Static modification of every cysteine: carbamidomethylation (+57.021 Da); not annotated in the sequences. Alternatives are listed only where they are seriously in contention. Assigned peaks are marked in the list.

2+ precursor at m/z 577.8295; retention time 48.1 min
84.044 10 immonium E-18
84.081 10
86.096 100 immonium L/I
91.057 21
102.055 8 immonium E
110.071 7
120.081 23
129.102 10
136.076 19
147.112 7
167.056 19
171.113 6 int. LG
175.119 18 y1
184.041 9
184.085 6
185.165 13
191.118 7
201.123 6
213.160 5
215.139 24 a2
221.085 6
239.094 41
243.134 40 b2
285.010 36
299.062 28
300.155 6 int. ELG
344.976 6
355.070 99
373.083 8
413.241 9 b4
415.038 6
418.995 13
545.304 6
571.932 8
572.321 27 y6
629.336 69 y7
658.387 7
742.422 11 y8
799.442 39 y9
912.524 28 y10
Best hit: LELGIGPGAATR, confident, 99%
Formula: C50H87N15O16; Monoisotopic mass: 1153.6455 Da; Error: -0.9 ppm; Explained intensity: 48%; Species: Homo sapiens; Neutral mass: 1153.644 Da; Residues the ladder does not order: L1-E2, P7-T11

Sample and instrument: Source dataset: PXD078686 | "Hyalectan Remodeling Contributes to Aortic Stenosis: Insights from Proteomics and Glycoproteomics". Taxonomy: Homo sapiens. Recorded for this sample: material: aortic valve leaflet; extract: 4 M guanidine hydrochloride extract (core matrisome), deglycosylated. Digestion: trypsin. Precursors were fragmented using HCD; instrument: Q Exactive HF.